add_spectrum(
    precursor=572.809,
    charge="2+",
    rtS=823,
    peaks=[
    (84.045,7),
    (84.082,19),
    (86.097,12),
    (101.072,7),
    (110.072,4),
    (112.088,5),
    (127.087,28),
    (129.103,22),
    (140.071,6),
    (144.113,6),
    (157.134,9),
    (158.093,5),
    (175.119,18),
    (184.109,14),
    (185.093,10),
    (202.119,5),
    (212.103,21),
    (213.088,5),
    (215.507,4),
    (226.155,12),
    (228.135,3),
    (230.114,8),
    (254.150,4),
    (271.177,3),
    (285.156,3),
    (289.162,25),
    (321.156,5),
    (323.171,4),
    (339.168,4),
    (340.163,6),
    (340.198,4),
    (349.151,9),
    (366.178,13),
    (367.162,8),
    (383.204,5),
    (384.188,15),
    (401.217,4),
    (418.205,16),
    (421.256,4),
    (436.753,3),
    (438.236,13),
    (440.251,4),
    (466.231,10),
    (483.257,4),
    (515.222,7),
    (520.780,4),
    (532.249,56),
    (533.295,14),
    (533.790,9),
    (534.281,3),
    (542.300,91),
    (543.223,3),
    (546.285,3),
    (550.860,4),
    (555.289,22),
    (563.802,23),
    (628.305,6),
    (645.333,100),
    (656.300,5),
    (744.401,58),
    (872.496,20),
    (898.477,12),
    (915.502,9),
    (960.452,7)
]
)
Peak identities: y1 +R 175.119, y3 +GG 289.162, y4 +E 418.205, y5 +N 532.249, y6 +L 645.333, y6++ 323.171, y7 +V 744.401, y8 +K(+43.01) 915.502, b2 +QT 230.114, b3 +K(+43.01) 401.217, y1-NH3 158.093, y5-NH3 515.222, y6-NH3 628.305, y8-NH3 898.477, b2-H2O 212.103, b2-NH3 213.088, b3-H2O 383.204, b3-NH3 384.188, b4-NH3 483.257, a1 101.072, a2 202.119, p-H2O++ 563.802, LN internal 228.135, K(+43.01)V internal 271.177, Imm-E-H2O 84.045, Imm-L/I 86.097, Imm-R-NH3 112.088
Possible sequences:
#1 QTK(+43.01)VLNEGGR (0.90)
PTMs: carbamylation on K3; Calculated mass: 1143.5996 Da; Intensity explained: 52%; Backbone bonds with an ion: 7 of 9; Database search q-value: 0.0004; Species: Candidatus Nitrospira; Neutral mass: 1143.603 Da

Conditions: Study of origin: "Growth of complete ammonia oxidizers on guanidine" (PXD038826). Material from Candidatus Nitrospira inopinata was analysed. Proteins were cut into peptides with trypsin. The measurements used Q Exactive HF as the mass spectrometer and HCD for fragmentation.